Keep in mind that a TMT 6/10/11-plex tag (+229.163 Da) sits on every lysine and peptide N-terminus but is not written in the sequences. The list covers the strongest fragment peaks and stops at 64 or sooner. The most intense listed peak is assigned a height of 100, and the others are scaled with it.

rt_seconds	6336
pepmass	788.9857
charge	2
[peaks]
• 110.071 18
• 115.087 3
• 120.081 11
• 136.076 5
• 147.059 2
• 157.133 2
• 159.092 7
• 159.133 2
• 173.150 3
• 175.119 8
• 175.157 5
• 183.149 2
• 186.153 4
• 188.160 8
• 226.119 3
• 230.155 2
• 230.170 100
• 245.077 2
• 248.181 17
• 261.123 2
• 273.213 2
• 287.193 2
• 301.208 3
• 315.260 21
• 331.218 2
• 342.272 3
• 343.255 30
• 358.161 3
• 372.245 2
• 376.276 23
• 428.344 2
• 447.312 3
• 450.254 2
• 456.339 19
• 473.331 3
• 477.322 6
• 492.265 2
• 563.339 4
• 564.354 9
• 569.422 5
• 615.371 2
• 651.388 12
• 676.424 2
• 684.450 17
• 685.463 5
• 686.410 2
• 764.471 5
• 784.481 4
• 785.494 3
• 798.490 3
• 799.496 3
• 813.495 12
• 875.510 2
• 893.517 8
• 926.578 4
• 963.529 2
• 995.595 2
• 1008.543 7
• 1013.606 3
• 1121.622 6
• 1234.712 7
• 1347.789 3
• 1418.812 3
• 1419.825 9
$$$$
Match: ILLDELSSTK 0.99
Chemical formula: C65[13C]8H127N13[15N]2O22 | Mass error: +5.0 ppm | Cleavages seen: 9 of 9 | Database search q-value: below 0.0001 | Protein match: Protein prenyltransferase alpha subunit repeat-containing protein 1 (PTAR1, Q7Z6K3) | Taxon: Homo sapiens | Neutral mass: 1575.957 Da | Order not shown by the fragments: none
Peaks accounted for:
ion	m/z
intact tag	230.17
b1	343.26
y1	376.28
a1	315.26
b2	456.34
b4	684.45
b5	813.50
y4	651.39
y3	564.35
y6	893.52
y9	1234.71
y7	1008.54
y2	477.32
y8	1121.62
y5	764.47
b3	569.42
b6	926.58
b7	1013.61
internal-LDE	358.16
a5	785.49
a2	428.34
internal-DE	245.08
b7-H2O	995.60
y6-H2O	875.51

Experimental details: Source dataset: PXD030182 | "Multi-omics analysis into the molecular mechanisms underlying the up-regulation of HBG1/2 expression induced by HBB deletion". The biological source of the sample is Homo sapiens. The sample: strain: HUDEP2; material: cells; mixed conditions: wild type and HBB knockout. The protease here was trypsin. Spectra from LTQ Orbitrap, fragmentation method HCD.